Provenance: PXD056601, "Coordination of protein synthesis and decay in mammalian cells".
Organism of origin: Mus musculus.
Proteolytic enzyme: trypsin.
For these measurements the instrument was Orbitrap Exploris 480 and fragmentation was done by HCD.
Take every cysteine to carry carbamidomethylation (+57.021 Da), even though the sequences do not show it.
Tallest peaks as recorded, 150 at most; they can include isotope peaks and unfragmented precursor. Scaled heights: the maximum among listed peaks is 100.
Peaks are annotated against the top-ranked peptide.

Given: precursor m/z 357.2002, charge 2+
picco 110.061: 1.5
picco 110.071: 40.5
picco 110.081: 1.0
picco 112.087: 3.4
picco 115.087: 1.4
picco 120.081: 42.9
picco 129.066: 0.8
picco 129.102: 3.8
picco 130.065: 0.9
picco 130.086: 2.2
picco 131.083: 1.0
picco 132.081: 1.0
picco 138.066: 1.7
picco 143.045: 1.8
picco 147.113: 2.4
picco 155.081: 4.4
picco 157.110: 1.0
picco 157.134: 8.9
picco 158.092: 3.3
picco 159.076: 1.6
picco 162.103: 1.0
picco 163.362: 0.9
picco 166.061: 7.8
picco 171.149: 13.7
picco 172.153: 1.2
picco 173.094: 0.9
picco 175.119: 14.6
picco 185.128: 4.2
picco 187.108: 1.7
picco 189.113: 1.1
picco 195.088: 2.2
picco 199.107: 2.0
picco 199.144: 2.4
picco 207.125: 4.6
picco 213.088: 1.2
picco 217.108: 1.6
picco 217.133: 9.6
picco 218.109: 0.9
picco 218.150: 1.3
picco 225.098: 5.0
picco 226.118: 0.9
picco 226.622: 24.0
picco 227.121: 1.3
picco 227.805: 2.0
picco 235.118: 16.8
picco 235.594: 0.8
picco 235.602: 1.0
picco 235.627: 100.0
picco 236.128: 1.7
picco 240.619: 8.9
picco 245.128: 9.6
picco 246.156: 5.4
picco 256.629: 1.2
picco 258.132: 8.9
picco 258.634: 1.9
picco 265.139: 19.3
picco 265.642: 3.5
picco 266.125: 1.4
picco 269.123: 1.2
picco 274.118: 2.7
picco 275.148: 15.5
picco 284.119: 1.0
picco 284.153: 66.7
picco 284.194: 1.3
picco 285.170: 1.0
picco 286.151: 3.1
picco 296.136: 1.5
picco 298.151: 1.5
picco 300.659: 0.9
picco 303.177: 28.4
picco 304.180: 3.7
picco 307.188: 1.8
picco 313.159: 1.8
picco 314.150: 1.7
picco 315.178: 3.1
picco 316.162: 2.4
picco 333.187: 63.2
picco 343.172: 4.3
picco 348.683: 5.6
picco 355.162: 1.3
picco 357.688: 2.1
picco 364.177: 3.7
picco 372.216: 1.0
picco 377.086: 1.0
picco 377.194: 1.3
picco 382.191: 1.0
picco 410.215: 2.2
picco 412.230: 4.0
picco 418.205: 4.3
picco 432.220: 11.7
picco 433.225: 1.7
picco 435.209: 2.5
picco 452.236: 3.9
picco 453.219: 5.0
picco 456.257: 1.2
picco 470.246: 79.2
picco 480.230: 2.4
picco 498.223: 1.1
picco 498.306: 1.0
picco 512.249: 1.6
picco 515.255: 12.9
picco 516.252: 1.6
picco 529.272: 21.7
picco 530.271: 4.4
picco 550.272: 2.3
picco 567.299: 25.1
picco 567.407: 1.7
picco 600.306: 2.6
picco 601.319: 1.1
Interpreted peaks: 175.119: y1 +R; 246.156: y2 +A; 303.177: y3 +G; 529.272: y5 +EP; 265.139: y5^2; 600.306: y6 +A; 300.659: y6^2; 185.128: b2 +LA; 157.110: y1-H2O; 158.092: y1-NH3; 286.151: y3-NH3; 512.249: y5-NH3; 256.629: y5-NH3^2; 157.134: a2; 348.683: p-NH3^2; 112.087: imm R-NH3; 265.642: y5^2 13C; 304.180: y3 13C; 530.271: y5 13C
First choice: LAEPGAR
Estimated probability: 70%
Could also be: LAPEGAR (20%)